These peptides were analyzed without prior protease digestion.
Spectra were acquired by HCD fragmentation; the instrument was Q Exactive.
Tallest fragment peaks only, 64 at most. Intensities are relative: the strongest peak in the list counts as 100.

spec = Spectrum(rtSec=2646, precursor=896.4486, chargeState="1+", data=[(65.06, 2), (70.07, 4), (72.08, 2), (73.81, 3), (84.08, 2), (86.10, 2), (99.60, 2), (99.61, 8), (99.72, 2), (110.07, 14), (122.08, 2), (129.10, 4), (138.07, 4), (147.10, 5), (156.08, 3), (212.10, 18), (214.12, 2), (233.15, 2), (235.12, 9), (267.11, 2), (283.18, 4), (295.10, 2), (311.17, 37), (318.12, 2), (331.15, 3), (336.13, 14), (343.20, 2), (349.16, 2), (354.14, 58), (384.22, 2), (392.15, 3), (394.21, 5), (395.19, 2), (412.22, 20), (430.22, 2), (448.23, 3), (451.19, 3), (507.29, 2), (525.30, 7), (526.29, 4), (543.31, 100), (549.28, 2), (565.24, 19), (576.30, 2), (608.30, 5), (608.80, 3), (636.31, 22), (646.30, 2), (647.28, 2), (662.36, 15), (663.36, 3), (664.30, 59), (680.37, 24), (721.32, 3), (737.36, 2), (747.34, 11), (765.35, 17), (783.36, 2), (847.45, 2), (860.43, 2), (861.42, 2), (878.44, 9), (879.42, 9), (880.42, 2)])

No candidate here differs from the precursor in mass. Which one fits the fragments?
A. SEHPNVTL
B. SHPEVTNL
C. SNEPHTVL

A
Count of matched b and y ions: 8 for A, 2 for B and 2 for C.

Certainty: 99%
Ion assignments: 543.31 [y5]; 664.30 [b6]; 354.14 [b3]; 311.17 [internal PNV]; 680.37 [y6]; 636.31 [a6]; 412.22 [internal PNVT]; 565.24 [b5]; 212.10 [internal PN]; 765.35 [b7]; 662.36 [y6-H2O]; 110.07 [imm(H)]; 747.34 [b7-H2O]; 879.42 [precursor-NH3]; 235.12 [internal HP]; 878.44 [precursor-H2O]; 525.30 [y5-H2O]; 70.07 [imm(P)]; 526.29 [y5-NH3]; 448.23 [internal HPNV]; 451.19 [b4]; 214.12 [internal NV]; 86.10 [imm(L/I)]; 647.28 [b6-NH3]; 233.15 [y2]; 737.36 [a7]; 646.30 [b6-H2O]; 349.16 [internal HPN]; 267.11 [internal EH]; 72.08 [imm(V)]